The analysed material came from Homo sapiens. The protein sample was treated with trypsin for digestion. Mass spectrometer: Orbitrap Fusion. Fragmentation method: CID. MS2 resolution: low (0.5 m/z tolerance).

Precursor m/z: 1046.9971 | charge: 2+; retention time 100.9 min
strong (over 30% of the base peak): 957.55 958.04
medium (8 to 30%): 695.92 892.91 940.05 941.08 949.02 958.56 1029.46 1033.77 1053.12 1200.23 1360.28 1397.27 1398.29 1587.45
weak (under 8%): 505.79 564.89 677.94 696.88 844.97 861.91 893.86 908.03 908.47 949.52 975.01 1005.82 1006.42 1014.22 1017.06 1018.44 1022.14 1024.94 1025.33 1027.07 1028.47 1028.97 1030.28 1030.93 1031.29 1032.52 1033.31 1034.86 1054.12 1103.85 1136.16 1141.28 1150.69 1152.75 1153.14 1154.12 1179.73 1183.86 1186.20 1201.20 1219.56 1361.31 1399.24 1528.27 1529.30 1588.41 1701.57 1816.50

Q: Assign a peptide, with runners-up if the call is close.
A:
* (tmt)-FSTMPFLFC(cam)NINNVC(cam), 99%

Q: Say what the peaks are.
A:
1397.27 → y11
695.92 → b4
1398.29 → y11 13C
1200.23 → b8
892.91 → y7
940.05 → b6
1587.45 → b11
941.08 → b6 13C
1360.28 → b9
1053.12 → b7
1201.20 → b8 13C
696.88 → b4 13C
564.89 → b3
1588.41 → b11 13C
1153.14 → y9
1701.57 → b12
505.79 → y4
893.86 → y7 13C
1054.12 → b7 13C
677.94 → b4-H2O
1528.27 → y12
1529.30 → y12 13C
1136.16 → y9-NH3
1361.31 → b9 13C

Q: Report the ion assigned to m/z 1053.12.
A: The peak at m/z 1053.12 is the ion b7, which here means the first 7 residues (FSTMPFL), charge 1+.

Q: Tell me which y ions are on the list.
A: y4, y7, y9, y11 and y12.

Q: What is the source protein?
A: Collagen alpha-1(IV) chain (COL4A1, P02462), residues 1497 to 1511.